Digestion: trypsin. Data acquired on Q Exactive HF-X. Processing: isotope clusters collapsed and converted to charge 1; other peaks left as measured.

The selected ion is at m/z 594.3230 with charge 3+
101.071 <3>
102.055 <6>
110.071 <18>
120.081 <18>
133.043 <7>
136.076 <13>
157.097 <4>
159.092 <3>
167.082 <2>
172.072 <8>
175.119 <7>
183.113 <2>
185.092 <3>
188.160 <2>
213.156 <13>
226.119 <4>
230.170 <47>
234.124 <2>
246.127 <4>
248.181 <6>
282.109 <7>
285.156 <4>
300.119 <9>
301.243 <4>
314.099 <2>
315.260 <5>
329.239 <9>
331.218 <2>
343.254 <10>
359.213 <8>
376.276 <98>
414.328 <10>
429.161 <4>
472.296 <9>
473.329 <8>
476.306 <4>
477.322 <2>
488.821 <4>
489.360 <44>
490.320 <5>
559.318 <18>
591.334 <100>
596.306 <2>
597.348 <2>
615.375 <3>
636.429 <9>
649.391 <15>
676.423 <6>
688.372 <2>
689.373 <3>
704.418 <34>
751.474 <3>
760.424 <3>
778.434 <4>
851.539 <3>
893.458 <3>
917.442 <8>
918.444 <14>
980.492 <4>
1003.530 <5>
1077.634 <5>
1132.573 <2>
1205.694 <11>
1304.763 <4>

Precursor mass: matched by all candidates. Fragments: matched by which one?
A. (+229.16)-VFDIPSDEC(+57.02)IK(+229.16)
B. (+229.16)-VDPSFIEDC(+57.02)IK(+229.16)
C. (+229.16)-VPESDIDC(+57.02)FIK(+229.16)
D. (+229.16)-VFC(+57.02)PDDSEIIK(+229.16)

A fits best. Series b and y, matched ions: 12 for A, 6 for B, 4 for C and 4 for D.

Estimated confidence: 0.99
Identified fragments: 102.06 [imm E] | 120.08 [imm F] | 133.04 [imm C(cam)] | 157.10 [internal-PS-CO] | 167.08 [internal-PS-H2O] | 185.09 [internal-PS] | 230.17 [cleaved tag] | 282.11 [internal-PSD-H2O] | 300.12 [internal-PSD] | 301.24 [a1] | 329.24 [b1] | 376.28 [y1] | 429.16 [internal-PSDE] | 476.31 [b2] | 489.36 [y2] | 591.33 [b3] | 649.39 [y3] | 676.42 [a4] | 704.42 [b4] | 760.42 [y4-H2O] | 778.43 [y4] | 893.46 [y5] | 980.49 [y6] | 1003.53 [b7] | 1132.57 [b8]